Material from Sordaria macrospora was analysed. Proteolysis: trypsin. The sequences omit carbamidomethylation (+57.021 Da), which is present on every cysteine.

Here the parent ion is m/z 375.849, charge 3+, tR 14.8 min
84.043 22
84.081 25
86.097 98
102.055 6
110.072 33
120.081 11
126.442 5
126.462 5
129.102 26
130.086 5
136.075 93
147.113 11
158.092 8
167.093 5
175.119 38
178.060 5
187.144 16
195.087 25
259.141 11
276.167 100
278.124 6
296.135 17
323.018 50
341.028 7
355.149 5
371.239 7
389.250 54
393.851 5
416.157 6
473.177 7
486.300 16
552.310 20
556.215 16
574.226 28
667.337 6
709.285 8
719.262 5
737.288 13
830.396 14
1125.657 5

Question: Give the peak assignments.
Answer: 175.119 y1 +R; 276.167 y2 +T; 389.250 y3 +L; 552.310 y4 +Y; 667.337 y5 +D; 830.396 y6 +Y; 296.135 b3 +TGH; 574.226 b5 +YD; 737.288 b6 +Y; 158.092 y1-NH3; 259.141 y2-NH3; 371.239 y3-H2O; 278.124 b3-H2O; 556.215 b5-H2O; 167.093 int. GH-CO; 195.087 int. GH; 416.157 int. HYD; 473.177 int. GHYD; 86.097 immonium L/I; 110.072 immonium H; 136.075 immonium Y

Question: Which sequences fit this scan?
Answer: TGHYDYLTR (99%)

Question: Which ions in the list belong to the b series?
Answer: b3, b5 and b6.

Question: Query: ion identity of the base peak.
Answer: At m/z 276.167 the ion is y2, which denotes the last 2 residues (TR), charge 1+.

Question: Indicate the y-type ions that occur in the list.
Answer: y1, y2, y3, y4, y5 and y6.

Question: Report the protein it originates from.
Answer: SMP-30/Gluconolactonase/LRE-like region domain-containing protein (SMACR_06488, A0A8S8ZM65), residues 97 to 105.